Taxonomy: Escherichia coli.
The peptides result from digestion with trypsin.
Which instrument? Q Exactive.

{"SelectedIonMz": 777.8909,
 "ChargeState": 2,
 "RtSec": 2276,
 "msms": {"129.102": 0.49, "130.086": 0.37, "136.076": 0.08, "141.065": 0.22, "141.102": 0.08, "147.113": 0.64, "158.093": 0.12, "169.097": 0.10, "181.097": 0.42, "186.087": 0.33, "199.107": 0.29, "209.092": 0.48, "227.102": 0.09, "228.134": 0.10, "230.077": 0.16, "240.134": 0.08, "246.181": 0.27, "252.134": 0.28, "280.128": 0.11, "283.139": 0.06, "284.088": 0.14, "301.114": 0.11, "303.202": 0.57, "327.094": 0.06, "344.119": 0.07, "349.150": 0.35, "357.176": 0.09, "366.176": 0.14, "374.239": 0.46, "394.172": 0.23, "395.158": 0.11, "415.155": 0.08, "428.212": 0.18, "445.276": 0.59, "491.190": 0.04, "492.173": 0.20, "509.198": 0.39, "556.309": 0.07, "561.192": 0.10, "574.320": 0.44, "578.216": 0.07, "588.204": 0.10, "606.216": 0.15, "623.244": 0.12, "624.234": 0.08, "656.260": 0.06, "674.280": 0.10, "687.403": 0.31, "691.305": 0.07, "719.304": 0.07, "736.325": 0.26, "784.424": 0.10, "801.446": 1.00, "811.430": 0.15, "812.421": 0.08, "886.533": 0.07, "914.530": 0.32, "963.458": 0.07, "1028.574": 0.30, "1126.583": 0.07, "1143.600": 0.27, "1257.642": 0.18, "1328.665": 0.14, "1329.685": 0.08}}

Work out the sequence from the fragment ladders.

The precursor is at m/z 777.8909, its charge is 2+, and its neutral mass is 1553.767 Da.

y-ion ladder, read starting at the C-terminus, from H2O plus a proton (19.018):
y1 147.113: +128.095 = K
y2 246.181: +99.068 = V
y3 303.202: +57.021 = G
y4 374.239: +71.037 = A
y5 445.276: +71.037 = A
y6 574.320: +129.044 = E
y7 687.403: +113.083 = L/I
y8 801.446: +114.043 = N
y9 914.530: +113.084 = L/I
y10 1028.574: +114.044 = N
y11 1143.600: +115.026 = D
y12 1257.642: +114.042 = N
MH+ - last y ion: 297.13 = an unassigned stretch

Reading, N- to C-terminus: [297.13]NDNLNLEAAGVK (unresolved stretches are given as masses). I and L are not distinguished.

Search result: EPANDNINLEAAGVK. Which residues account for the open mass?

297.13 Da is EPA, whose residues add up to 297.132.
The whole peptide comes to 1553.769 Da, against 1553.767 measured.

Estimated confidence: high, 99%
Fragment matches:
129.10 y1-H2O
130.09 y1-NH3
141.10 int(PA-CO)
147.11 y1
158.09 int(AN-CO)
169.10 int(PA)
186.09 int(AN)
199.11 a2
209.09 b2-H2O
227.10 b2
228.13 int(NI)
230.08 int(ND)
246.18 y2
280.13 b3-H2O
283.14 int(PAN)
301.11 int(AND)
303.20 y3
344.12 int(NDN)
357.18 int(NLE)
374.24 y4
394.17 b4-H2O
395.16 b4-NH3
415.16 int(ANDN)
428.21 int(NLEA)
445.28 y5
509.20 b5-H2O
556.31 y6-H2O
574.32 y6
623.24 b6-H2O
687.40 y7
736.33 b7-H2O
784.42 y8-NH3
801.45 y8
914.53 y9
963.46 b9-H2O
1028.57 y10
1143.60 y11
1257.64 y12